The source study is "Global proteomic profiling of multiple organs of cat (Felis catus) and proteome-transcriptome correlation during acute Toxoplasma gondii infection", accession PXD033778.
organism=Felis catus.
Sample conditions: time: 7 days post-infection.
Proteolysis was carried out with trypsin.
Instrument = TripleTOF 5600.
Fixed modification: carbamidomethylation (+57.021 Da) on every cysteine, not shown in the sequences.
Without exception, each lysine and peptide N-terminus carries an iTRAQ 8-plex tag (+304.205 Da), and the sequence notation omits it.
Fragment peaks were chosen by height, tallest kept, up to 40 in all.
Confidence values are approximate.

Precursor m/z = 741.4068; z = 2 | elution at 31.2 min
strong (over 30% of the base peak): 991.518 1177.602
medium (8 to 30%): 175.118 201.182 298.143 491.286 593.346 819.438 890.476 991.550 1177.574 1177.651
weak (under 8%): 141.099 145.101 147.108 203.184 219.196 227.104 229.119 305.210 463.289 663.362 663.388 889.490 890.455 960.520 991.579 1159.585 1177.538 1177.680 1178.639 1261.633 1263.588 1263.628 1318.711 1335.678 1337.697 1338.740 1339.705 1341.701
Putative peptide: WTAPEAIAYR
Match confidence: almost certain
Elemental formula: C62[13C]7H104N17[15N]O18; Calculated monoisotopic mass: 1480.7981 Da; Backbone bonds with an ion: 6 of 9; Residues whose order the peaks leave open: P4-E5, I7-Y9
Annotated peaks: y1 at 175.12, y5 at 593.35, y7 at 819.44, y8 at 890.48, y9 at 991.52, b1 at 491.29, b3 at 663.39, b6 at 960.52, a1 at 463.29, int. APE at 298.14